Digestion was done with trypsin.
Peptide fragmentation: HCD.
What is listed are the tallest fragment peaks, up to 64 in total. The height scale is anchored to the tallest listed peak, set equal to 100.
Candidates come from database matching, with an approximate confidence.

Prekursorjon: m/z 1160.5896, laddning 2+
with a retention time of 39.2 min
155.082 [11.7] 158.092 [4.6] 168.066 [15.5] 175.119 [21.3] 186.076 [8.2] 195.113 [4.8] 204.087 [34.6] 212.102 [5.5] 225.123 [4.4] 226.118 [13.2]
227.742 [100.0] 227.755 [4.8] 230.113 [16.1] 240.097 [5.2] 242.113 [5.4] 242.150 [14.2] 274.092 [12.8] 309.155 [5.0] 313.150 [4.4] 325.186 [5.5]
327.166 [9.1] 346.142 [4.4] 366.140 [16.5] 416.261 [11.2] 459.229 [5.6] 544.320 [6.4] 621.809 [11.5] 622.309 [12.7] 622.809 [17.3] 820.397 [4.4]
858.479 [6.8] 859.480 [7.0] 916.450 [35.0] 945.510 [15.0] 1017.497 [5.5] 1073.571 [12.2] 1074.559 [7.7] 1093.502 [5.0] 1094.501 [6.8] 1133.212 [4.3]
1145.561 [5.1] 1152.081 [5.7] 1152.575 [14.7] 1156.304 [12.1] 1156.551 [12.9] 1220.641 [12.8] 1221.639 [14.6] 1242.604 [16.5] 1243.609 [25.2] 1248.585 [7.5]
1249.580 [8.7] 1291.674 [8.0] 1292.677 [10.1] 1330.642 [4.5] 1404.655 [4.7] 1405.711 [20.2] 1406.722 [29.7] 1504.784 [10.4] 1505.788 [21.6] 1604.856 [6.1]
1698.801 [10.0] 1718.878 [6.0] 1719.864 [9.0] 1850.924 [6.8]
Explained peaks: y1-17 = 158.092, y1 = 175.119, b2-17 = 225.123, b2 = 242.150, b3-18 = 325.186, int(MDV) = 346.142, y4 = 416.261, y5 = 544.320, y9 = 858.479, y9 isotope = 859.480, y18-18^2+ = 916.450, y10 = 945.510, y11 = 1073.571, precursor-17^2+ = 1152.081, precursor-17^2+ isotope = 1152.575, y12 = 1220.641, y12 isotope = 1221.639, y13 = 1291.674, y13 isotope = 1292.677, y14 = 1405.711, y14 isotope = 1406.722, y15 = 1504.784, y17 = 1718.878
Suggested sequence: IQTQMDVVNAFQSGGSIQGALR, very strong, 99%
Modifications: none
Chemical formula: C98H162N30O33S
Precursor error: +0.2 ppm
Bond coverage: 12 of 21
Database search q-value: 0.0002
Observed mass: 2319.165 Da